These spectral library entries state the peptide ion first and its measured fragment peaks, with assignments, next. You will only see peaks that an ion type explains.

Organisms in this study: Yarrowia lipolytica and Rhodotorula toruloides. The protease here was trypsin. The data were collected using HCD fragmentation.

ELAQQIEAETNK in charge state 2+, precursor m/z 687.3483
129.10 <199> (y1-H2O)
147.11 <156> (y1)
200.10 <448> (internal AQ)
215.14 <779> (a2)
225.12 <105> (b2-H2O)
243.13 <350> (b2)
257.12 <104> (internal QQ)
261.16 <135> (y2)
296.16 <221> (b3-H2O)
313.19 <166> (internal LAQ)
314.17 <105> (b3)
328.16 <158> (internal AQQ)
362.21 <283> (y3)
424.22 <197> (b4-H2O)
441.25 <83> (internal LAQQ)
442.23 <87> (b4)
491.25 <238> (y4)
521.77 <319> (y9-H2O 2+)
552.28 <232> (b5-H2O)
557.78 <91> (y10-NH3 2+)
562.29 <471> (y5)
570.29 <90> (b5)
665.36 <85> (b6-H2O)
673.32 <134> (y6-H2O)
691.33 <950> (y6)
804.41 <999> (y7)
914.46 <154> (y8-H2O)
915.45 <354> (y8-NH3)
932.47 <906> (y8)
1043.51 <359> (y9-NH3)
1060.53 <370> (y9)
1096.53 <105> (b10-NH3)
1131.57 <794> (y10)
ID confidence: 99%

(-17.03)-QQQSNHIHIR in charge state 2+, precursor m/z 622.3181
110.07 <143> (imm(H))
175.12 <269> (y1)
288.20 <213> (y2)
368.15 <154> (b3)
425.26 <722> (y3)
438.74 <181> (y7 2+)
494.26 <130> (y8-NH3 2+)
538.34 <386> (y4)
613.31 <251> (precursor-H2O 2+)
613.80 <999> (precursor-NH3 2+)
675.41 <377> (y5)
678.30 <115> (a6)
706.29 <401> (b6)
789.45 <164> (y6)
819.38 <186> (b7)
876.48 <212> (y7)
956.44 <186> (b8)
1069.52 <165> (b9)
ID confidence: 99%

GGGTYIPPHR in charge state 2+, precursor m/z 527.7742
110.07 <24> (imm(H))
136.08 <44> (imm(Y))
175.12 <63> (y1)
255.11 <39> (b4-H2O)
273.12 <59> (b4)
409.23 <49> (y3)
418.17 <173> (b5-H2O)
436.18 <91> (b5)
506.28 <999> (y4)
518.77 <53> (precursor-H2O 2+)
521.27 <100> (a6)
531.25 <98> (b6-H2O)
549.27 <39> (b6)
619.37 <172> (y5)
782.43 <178> (y6)
ID confidence: 99%

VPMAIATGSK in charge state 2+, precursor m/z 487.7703
129.10 <140> (y1-H2O)
130.09 <71> (y1-NH3)
147.11 <200> (y1)
169.13 <86> (a2)
197.13 <70> (b2)
300.14 <64> (internal PMA)
392.21 <43> (y4)
399.20 <26> (b4)
438.24 <999> (y9 2+)
463.25 <86> (y5)
576.34 <101> (y6)
647.37 <318> (y7)
778.41 <367> (y8)
875.47 <155> (y9)
ID confidence: 99%

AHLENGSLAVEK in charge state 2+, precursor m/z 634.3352
110.07 <113> (imm(H))
129.10 <85> (y1-H2O)
130.09 <60> (y1-NH3)
147.11 <107> (y1)
181.11 <194> (a2)
209.10 <999> (b2)
223.16 <20> (internal HL-CO)
251.15 <39> (internal HL)
258.14 <144> (y2-H2O)
276.16 <125> (y2)
304.18 <29> (b3-H2O)
322.19 <305> (b3)
375.22 <80> (y3)
380.19 <18> (internal HLE)
411.71 <23> (b8 2+)
446.26 <86> (y4)
447.23 <20> (b9 2+)
451.23 <71> (b4)
559.35 <37> (y5)
565.27 <27> (b5)
589.81 <19> (y11-H2O 2+)
598.82 <250> (y11 2+)
625.33 <46> (precursor-H2O 2+)
625.83 <64> (precursor-NH3 2+)
691.32 <39> (b7-H2O)
703.40 <75> (y7)
709.32 <42> (b7)
804.40 <40> (b8-H2O)
817.44 <143> (y8)
822.41 <94> (b8)
876.43 <22> (b9-NH3)
893.45 <167> (b9)
928.47 <55> (y9-H2O)
946.48 <335> (y9)
992.52 <94> (b10)
1041.56 <26> (y10-H2O)
1042.54 <28> (y10-NH3)
1059.57 <668> (y10)
1121.56 <44> (b11)
ID confidence: 99%

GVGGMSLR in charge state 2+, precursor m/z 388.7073
129.10 <785> (a2)
129.11 <15> (imm(R))
157.10 <101> (b2)
158.09 <30> (y1-NH3)
173.13 <29> (internal SL-CO)
175.12 <129> (y1)
186.12 <19> (a3)
201.12 <19> (internal SL)
214.12 <14> (b3)
271.18 <25> (y2-NH3)
288.20 <14> (y2)
333.12 <29> (internal GGMS)
358.21 <30> (y3-NH3)
375.23 <78> (y3)
379.70 <69> (precursor-H2O 2+)
506.27 <45> (y4)
563.30 <71> (y5)
603.29 <34> (y6-NH3)
620.32 <999> (y6)
ID confidence: 99%